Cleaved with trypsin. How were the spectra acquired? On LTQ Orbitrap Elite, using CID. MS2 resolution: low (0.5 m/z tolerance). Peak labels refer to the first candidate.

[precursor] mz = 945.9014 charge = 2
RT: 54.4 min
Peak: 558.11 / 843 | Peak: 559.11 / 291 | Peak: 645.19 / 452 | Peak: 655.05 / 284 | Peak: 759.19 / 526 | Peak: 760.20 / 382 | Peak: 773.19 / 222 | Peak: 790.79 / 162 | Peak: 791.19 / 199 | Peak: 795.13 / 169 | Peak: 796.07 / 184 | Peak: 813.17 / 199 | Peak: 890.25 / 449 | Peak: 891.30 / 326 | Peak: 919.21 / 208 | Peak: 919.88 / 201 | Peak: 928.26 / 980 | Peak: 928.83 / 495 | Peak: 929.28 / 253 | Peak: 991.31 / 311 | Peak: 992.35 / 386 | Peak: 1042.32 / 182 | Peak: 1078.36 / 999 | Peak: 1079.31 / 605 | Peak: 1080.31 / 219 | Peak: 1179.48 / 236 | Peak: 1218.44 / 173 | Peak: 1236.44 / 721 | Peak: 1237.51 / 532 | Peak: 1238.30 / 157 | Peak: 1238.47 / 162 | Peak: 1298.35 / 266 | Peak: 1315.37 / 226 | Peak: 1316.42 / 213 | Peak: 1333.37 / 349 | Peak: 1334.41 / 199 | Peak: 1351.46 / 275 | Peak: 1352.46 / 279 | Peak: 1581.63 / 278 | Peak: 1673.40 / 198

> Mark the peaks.
y5 558.11
y5 iso1 559.11
y6 645.19
b5 655.05
y7 759.19
y15++ 791.19
b7-H2O 795.13
b7-NH3 796.07
b7 813.17
y8 890.25
y8 iso1 891.30
y9 991.31
y10 1078.36
y10 iso1 1079.31
y11 1179.48
y12-H2O 1218.44
y12 1236.44
y12 iso1 1237.51
b12-H2O 1315.37
b12-H2O iso1 1316.42
b12 1333.37
y13 1351.46
y13 iso1 1352.46
b15 1673.40

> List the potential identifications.
1) YFNDDGTSTMNSPGWAK (confident, 99%)